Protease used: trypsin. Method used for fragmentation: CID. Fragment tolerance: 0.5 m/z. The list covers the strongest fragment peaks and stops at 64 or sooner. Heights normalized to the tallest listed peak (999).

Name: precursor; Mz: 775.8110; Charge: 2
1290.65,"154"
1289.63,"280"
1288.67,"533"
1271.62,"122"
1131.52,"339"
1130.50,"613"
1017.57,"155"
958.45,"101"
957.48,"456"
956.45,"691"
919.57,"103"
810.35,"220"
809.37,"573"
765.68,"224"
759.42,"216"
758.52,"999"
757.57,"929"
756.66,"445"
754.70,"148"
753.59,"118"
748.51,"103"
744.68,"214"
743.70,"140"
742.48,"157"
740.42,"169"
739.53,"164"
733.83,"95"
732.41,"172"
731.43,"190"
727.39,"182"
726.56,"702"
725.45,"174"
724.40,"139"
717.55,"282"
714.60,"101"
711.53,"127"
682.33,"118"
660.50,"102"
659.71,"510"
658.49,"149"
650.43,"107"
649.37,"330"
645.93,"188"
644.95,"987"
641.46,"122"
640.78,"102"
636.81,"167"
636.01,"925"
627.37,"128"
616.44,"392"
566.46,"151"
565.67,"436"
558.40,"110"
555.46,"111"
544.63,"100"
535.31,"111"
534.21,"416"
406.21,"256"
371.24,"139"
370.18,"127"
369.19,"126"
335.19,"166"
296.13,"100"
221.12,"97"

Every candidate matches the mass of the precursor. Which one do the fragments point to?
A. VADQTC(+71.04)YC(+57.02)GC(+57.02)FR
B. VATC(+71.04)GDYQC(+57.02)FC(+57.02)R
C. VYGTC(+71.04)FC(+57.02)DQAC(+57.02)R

It is C, VYGTC(+71.04)FC(+57.02)DQAC(+57.02)R. Looking at matched b and y ions, we get 1 for A, 2 for B and 14 for C.

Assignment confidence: 0.90
Fragment matches: y2 (335.19), y3 (406.21), y4 (534.21), y4 M+1 (535.31), y8++ (565.67), y9++ (616.44), y10++ (644.95), y5 (649.37), y5 M+1 (650.43), b6-H2O (724.40), y11++ (726.56), b6 (742.48), y6 (809.37), y6 M+1 (810.35), y7 (956.45), y7 M+1 (957.48), b8 (1017.57), y8 (1130.50), y8 M+1 (1131.52), y10 (1288.67), y10 M+1 (1289.63)